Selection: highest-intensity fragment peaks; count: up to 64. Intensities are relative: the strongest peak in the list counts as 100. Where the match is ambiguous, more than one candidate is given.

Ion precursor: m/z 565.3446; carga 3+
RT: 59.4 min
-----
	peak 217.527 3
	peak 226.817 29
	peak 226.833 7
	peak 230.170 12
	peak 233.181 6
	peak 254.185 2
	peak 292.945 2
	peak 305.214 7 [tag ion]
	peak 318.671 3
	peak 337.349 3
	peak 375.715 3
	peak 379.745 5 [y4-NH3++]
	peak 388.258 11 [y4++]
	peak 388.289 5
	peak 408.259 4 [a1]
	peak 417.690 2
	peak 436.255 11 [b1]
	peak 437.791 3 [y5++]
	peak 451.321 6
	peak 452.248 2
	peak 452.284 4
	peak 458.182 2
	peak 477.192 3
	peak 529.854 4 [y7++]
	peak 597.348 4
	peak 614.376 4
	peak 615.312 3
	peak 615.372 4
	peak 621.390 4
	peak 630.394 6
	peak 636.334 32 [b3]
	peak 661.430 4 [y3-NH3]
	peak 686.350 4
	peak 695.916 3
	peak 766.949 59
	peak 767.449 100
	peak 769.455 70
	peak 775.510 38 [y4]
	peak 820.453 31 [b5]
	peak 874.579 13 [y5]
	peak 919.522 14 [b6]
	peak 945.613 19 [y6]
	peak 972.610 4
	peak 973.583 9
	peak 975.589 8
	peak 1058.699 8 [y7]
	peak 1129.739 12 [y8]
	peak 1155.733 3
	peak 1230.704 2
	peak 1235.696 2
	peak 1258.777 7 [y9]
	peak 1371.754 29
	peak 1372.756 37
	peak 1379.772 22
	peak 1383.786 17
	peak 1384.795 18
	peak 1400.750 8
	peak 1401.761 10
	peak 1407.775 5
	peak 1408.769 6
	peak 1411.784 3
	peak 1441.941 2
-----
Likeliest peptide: (tmtpro)-MEALAVPAK(tmtpro)R, probability 99%
Mods: a TMTpro tag on the N-terminus and a TMTpro tag on K9; Calculated monoisotopic mass: 1693.0206 Da; Bond coverage: 6 of 9; Neutral mass: 1693.012 Da; Order taken from the database: P7-R10

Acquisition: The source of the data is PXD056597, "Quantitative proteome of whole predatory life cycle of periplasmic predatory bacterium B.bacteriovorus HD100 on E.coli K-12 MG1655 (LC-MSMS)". The sample analysed here came from Bdellovibrio bacteriovorus HD100. Sample details: strain: HD100 and K-12 MG1655; material: cell pellet; genotype: wild type; medium: Ca/HEPES buffer. The enzyme used for digestion was trypsin. Acquisition was done on Orbitrap Fusion Lumos.